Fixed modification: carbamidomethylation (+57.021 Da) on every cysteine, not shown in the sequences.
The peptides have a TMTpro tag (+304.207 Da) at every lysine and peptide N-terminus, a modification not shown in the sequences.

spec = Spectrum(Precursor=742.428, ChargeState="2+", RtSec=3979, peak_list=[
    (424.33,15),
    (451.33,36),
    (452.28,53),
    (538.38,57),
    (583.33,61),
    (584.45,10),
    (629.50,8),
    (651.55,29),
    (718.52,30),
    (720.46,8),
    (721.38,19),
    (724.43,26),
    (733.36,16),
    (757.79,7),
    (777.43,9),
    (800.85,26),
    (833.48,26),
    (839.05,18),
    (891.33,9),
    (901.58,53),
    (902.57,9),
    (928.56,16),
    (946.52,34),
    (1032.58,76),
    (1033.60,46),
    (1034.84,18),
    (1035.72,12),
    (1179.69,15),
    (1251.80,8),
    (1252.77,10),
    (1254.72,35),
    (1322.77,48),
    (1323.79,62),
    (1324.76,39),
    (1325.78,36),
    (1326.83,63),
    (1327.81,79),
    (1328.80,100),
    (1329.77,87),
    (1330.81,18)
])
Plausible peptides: {"FMYSLSK": "high, 95%"}
Elemental formula: C57[13C]14H112N10[15N]4O17S
Monoisotopic mass: 1482.8402 Da
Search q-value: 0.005
Protein match: Rod cGMP-specific 3',5'-cyclic phosphodiesterase subunit alpha (PDE6A, P16499)
Position in protein: 545-551
Protein's organism: Homo sapiens
Precursor neutral mass: 1482.841 Da
Peak annotations:
424.33,a1
451.33,y1
452.28,b1
538.38,y2
583.33,b2
584.45,b2 M+1
651.55,y3
718.52,a3
720.46,y4-H2O
721.38,y4-NH3
733.36,prec-H2O^2
833.48,b4
901.58,y5
902.57,y5 M+1
928.56,b5-H2O
946.52,b5
1032.58,y6

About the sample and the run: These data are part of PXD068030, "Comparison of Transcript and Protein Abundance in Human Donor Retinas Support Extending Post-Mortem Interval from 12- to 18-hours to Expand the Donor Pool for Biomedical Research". This one is from Homo sapiens. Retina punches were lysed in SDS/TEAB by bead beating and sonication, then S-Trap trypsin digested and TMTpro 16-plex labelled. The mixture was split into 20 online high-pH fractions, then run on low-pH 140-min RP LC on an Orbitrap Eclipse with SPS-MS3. Experimental condition: material: retina (macular punch inferior to fovea); mixed in multiplex: post-mortem interval 12 h and 18 h, 7 donors; fraction: high pH fraction 40% acetonitrile. Proteolytic enzyme: trypsin. The peptide ions were fragmented by CID; the mass spectrometer was Orbitrap Eclipse. Fragments were measured at unit resolution, so match them within 0.5 m/z.